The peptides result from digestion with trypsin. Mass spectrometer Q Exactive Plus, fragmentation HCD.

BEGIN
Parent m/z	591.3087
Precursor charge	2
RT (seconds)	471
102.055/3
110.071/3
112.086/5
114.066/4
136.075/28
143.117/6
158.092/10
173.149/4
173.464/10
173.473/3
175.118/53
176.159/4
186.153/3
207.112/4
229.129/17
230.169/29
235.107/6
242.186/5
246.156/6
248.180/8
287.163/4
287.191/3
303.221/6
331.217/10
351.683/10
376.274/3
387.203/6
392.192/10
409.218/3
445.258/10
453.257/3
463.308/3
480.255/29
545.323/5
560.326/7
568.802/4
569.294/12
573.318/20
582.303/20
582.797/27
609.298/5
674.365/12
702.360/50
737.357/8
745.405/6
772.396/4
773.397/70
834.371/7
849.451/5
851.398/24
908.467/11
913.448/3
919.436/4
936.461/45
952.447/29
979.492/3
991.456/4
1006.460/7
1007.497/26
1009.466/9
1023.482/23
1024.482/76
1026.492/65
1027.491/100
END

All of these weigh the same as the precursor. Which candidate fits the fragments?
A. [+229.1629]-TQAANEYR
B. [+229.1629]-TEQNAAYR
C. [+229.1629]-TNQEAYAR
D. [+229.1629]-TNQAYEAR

[+229.1629]-TNQEAYAR, candidate C.

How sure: very strong, 99%
Ions assigned: 102.055 Imm-E, 112.086 Imm-R-17, 136.075 Imm-Y, 158.092 y1-17, 175.118 y1, 207.112 internal AY-28, 229.129 y2-17, 230.169 tag ion, 235.107 internal AY, 246.156 y2, 303.221 a1, 331.217 b1, 392.192 y3-17, 409.218 y3, 445.258 b2, 480.255 y4, 545.323 a3, 573.318 b3, 582.303 precursor-18(2+), 582.797 precursor-17(2+), 609.298 y5, 674.365 a4, 702.360 b4, 737.357 y6, 745.405 a5, 773.397 b5, 834.371 y7-17, 851.398 y7, 908.467 a6, 919.436 b6-17, 936.461 b6, 1007.497 b7